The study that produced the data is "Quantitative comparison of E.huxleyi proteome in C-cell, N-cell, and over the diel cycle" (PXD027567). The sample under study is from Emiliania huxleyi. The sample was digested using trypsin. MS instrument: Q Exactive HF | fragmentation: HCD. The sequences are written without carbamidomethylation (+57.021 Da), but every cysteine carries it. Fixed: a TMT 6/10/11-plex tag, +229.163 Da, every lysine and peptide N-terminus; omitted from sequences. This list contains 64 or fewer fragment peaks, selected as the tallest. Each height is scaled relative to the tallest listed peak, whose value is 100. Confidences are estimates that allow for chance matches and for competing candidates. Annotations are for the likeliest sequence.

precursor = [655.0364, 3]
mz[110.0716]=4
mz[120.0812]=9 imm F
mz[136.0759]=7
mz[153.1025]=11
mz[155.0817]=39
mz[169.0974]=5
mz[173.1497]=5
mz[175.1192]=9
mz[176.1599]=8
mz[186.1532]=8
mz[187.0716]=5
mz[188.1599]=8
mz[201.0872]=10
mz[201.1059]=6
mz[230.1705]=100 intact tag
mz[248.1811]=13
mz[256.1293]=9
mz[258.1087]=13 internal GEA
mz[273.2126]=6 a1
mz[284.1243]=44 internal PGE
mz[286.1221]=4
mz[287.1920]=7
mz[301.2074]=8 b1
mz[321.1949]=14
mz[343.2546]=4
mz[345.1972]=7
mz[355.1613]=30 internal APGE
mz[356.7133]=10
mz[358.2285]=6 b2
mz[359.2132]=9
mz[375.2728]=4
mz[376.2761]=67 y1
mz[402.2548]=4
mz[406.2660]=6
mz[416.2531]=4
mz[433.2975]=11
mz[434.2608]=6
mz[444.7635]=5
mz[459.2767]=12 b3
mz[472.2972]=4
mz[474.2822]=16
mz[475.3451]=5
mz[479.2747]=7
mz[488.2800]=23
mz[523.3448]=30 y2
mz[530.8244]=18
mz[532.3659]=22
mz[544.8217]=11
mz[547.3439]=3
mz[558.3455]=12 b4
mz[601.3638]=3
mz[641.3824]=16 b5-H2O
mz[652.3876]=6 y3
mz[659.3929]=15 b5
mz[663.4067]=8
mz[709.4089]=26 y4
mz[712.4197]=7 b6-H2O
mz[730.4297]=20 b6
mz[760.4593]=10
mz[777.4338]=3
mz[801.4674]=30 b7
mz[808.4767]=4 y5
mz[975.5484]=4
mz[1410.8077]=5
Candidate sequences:
1. AGTVTAAPGEAVGEFK (almost certain)
Molecular formula: C82[13C]8H145N19[15N]2O27; Theoretical neutral mass: 1962.0828 Da; Precursor error: +2.3 ppm; Intensity explained: 54%; From protein: Ribosomal protein (EMIHUDRAFT_468608, R1F730); Residues: 182-197; Order not shown by the fragments: P8-A11